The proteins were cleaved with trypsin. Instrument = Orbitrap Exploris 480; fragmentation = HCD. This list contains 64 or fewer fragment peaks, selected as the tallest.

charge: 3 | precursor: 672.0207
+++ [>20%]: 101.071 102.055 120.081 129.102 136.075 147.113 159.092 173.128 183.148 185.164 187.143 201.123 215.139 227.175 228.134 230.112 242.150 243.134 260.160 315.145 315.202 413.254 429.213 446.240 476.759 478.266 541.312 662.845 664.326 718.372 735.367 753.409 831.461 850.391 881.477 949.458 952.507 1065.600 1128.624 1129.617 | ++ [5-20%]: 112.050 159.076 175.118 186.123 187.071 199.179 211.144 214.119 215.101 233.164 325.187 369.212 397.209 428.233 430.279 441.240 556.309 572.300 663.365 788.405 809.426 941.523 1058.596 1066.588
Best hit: (pyro)-QSVVDKIQALVDAGEYPAK
Match probability: 0.99
Calculated monoisotopic mass: 2013.0419 Da | Error: -0.8 ppm | Matched intensity: 39% | Bond coverage: 11 of 18 | Measured neutral mass: 2013.040 Da
Peak identities: 101.071: imm(Q), 102.055: imm(E), 129.102: y1-H2O, 136.075: imm(Y), 147.113: y1, 201.123: y2-NH3, 315.202: y3, 369.212: a4, 397.209: b4, 441.240: b8++, 476.759: b9++, 478.266: y4, 664.326: y6, 735.367: y7, 753.409: b7, 809.426: y15++, 850.391: y8, 881.477: b8, 949.458: y9, 952.507: b9, 1065.600: b10